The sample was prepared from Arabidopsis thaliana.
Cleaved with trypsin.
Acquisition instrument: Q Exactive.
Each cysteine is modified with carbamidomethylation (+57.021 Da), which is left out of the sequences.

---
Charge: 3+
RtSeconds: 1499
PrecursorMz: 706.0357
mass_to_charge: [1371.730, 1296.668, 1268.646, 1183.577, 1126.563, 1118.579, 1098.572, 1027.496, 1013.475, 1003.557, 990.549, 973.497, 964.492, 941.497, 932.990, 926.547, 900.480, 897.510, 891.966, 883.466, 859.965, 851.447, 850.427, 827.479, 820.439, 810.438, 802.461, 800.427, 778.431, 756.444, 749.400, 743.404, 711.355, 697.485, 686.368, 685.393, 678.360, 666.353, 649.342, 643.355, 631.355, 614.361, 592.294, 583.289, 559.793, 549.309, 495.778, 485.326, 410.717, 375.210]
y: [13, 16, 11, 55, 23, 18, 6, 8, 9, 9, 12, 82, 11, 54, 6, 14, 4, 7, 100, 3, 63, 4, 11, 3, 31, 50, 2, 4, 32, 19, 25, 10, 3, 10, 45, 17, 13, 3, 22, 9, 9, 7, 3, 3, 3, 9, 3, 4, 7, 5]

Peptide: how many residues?
Length: 19 residues.

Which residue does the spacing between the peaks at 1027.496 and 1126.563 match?
Measured gap 99.067 versus residue mass 99.068: a match to valine (V).

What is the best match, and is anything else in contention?
GLYYGTRESVGLAAEM[Oxidation]VKR, 0.99

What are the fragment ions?
891.966: y16++, 973.497: y17++, 859.965: y16-CH4SO++, 1183.577: b11, 941.497: y17-CH4SO++, 810.438: y15++, 778.431: y15-CH4SO++, 820.439: y7, 749.400: y6, 1126.563: b10, 756.444: y7-CH4SO, 1296.668: b12, 926.547: y9-CH4SO, 678.360: y5, 990.549: y9, 964.492: y17-H2O++, 1027.496: b9, 614.361: y5-CH4SO, 410.717: y7++, 375.210: internal M[Oxidation]VK, 485.326: y4-CH4SO, 883.466: y16-NH3++, 583.289: b11-H2O++, 495.778: y9++, 592.294: b11++, 711.355: b14-NH3++